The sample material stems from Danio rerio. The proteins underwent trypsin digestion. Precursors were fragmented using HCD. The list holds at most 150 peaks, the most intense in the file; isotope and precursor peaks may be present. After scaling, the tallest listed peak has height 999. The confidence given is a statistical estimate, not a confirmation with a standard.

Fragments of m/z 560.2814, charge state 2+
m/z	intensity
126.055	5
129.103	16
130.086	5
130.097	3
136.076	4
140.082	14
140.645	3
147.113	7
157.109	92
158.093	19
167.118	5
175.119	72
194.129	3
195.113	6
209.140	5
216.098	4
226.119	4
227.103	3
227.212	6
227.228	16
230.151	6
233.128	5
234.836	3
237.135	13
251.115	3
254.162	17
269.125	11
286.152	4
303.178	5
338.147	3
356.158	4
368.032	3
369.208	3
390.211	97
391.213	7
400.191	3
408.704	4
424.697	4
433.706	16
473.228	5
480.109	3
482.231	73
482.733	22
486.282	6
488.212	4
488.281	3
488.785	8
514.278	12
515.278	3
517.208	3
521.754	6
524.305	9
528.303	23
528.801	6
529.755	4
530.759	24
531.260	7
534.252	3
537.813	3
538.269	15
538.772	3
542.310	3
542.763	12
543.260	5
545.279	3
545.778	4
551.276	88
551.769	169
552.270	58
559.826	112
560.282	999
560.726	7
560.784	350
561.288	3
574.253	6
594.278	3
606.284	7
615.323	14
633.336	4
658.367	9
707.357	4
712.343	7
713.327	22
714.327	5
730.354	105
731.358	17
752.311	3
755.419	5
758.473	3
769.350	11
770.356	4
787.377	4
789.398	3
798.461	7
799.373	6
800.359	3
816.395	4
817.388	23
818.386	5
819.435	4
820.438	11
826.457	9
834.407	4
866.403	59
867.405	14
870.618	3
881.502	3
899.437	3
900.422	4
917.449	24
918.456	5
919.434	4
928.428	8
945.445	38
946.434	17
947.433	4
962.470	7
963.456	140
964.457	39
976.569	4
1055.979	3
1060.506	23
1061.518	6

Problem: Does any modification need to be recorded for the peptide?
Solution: Yes - deamidation on N6.

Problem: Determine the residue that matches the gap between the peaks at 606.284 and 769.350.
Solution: Here the gap is 163.066, a match for tyrosine (Y) with its residue mass of 163.063.

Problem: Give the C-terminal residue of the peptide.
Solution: Arginine, written R.

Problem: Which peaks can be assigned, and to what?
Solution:
m/z 175.119: y1 +R
m/z 303.178: y2 +Q
m/z 390.211: y3 +S
m/z 606.284: y5 +TN(+0.98)
m/z 769.350: y6 +Y
m/z 866.403: y7 +P
m/z 433.706: y7++
m/z 963.456: y8 +P
m/z 482.231: y8++
m/z 254.162: b2 +RP
m/z 514.278: b4 +PY
m/z 615.323: b5 +T
m/z 730.354: b6 +N(+0.98)
m/z 817.388: b7 +S
m/z 945.445: b8 +Q
m/z 473.228: b8++
m/z 157.109: y1-H2O
m/z 158.093: y1-NH3
m/z 286.152: y2-NH3
m/z 488.212: y4-NH3
m/z 424.697: y7-H2O++
m/z 946.434: y8-NH3
m/z 237.135: b2-NH3
m/z 712.343: b6-H2O
m/z 713.327: b6-NH3
m/z 799.373: b7-H2O
m/z 800.359: b7-NH3
m/z 400.191: b7-H2O++
m/z 486.282: a4
m/z 917.449: a8
m/z 551.276: precursor-H2O++
m/z 551.769: precursor-NH3++
m/z 560.282: precursor++
m/z 167.118: internal PP-CO
m/z 195.113: internal PP
m/z 216.098: internal SQ
m/z 574.253: internal PPYTN(+0.98)
m/z 136.076: Imm-Y
m/z 391.213: y3 M+1
m/z 482.733: y8++ M+1
m/z 515.278: b4 M+1
m/z 552.270: precursor-NH3++ M+1
m/z 560.784: precursor++ M+1
m/z 561.288: precursor++ M+2
m/z 714.327: b6-NH3 M+1
m/z 731.358: b6 M+1
m/z 770.356: y6 M+1
m/z 818.386: b7 M+1
m/z 867.405: y7 M+1
m/z 918.456: a8 M+1
m/z 947.433: y8-NH3 M+1
m/z 964.457: y8 M+1

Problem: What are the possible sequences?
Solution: RPPYTN(+0.98)SQR
Reliability: near certain

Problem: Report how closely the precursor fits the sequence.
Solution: A theoretical m/z of 560.2807 puts the error at +1.2 ppm.